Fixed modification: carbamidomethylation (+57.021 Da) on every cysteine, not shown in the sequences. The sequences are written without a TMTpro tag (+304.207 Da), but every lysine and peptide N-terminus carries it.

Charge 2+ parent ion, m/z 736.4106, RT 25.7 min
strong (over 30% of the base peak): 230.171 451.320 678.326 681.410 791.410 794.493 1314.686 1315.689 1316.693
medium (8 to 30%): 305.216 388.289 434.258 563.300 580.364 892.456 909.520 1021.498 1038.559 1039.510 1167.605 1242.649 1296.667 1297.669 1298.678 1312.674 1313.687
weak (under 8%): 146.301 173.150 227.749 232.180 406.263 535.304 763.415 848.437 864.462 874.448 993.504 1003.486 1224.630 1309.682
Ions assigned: 305.22 intact tag, 406.26 a1, 434.26 b1, 451.32 y1, 535.30 a2, 563.30 b2, 580.36 y2, 678.33 b3, 681.41 y3, 763.42 a4, 791.41 b4, 794.49 y4, 864.46 a5, 874.45 b5-H2O, 892.46 b5, 909.52 y5, 993.50 a6, 1003.49 b6-H2O, 1021.50 b6, 1038.56 y6
Leading candidate: EEDLTEK, confident, 99%
PTMs: only the fixed ones
Bond coverage: 6 of 6
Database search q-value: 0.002
From protein: Cystathionine beta-synthase (CBS, P35520)
Residues: 399-405
Taxon: Homo sapiens
Precursor neutral mass: 1470.807 Da
Order not fixed by the main ion series: none

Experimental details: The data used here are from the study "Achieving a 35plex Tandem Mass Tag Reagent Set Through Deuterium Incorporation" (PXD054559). The sample was obtained from Homo sapiens. The sample: material: cells. Proteins were subjected to digestion with trypsin. Fragmentation type: HCD.